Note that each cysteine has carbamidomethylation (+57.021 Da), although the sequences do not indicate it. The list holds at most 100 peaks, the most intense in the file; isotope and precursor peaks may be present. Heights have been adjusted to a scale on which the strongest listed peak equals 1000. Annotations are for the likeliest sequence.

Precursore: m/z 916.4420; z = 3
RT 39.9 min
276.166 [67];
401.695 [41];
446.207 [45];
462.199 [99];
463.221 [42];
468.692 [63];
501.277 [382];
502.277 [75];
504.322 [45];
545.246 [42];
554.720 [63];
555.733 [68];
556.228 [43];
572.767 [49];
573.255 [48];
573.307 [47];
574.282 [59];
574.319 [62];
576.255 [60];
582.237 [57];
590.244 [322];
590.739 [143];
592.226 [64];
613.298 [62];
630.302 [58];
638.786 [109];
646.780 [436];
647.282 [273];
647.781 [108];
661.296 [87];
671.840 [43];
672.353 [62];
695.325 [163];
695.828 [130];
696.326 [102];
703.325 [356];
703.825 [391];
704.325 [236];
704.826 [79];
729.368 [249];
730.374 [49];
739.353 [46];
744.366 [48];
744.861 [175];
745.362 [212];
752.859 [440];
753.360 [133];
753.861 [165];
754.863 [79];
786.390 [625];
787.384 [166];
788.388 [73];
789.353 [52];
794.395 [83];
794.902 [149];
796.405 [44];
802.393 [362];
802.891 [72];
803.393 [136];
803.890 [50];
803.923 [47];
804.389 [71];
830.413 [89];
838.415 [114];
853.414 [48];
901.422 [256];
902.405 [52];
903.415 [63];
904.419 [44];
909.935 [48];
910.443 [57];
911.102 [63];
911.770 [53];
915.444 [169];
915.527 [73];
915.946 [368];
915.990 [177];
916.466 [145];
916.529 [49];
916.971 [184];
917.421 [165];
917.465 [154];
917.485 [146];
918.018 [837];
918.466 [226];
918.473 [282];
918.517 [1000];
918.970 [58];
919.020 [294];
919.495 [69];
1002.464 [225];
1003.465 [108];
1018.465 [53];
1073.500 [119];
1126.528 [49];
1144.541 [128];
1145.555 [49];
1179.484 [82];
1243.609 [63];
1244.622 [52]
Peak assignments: 276.17 y(2); 501.28 y(4); 729.37 y(6); 786.39 y(7); 901.42 y(8); 1002.46 y(9); 1073.50 y(10); 1144.54 y(11); 572.77 y(11)^2; 1243.61 y(12); 671.84 y(13)^2; 462.20 b(4); 661.30 b(7); 789.35 b(8); 1179.48 b(12); 1126.53 y(11)-18; 613.30 y(12)-18^2; 502.28 y(4) 13C; 730.37 y(6) 13C; 1003.47 y(9) 13C; 1244.62 y(12) 13C
Peptide matches:
#1 NM[Oxidation]VTGAAQM[Oxidation]DGAILVVAATDGPMPQTR	99%
Modified residues: oxidation on M2 and oxidation on M9; Formula: C113H191N33O40S3; Theoretical neutral mass: 2746.3088 Da; Intensity explained: 20%; Bonds covered: 14 of 26; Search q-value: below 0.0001; Residues the ladder does not order: N1-T4, G5-A7, M9-A12, P22-M23, P24-Q25, T26-R27

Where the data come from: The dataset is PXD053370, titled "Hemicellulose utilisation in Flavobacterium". Species: Flavobacterium sp. F52. Sample conditions: material: whole cells; medium: minimal A medium with glucose. enzyme=trypsin. Instrument used: Orbitrap Fusion.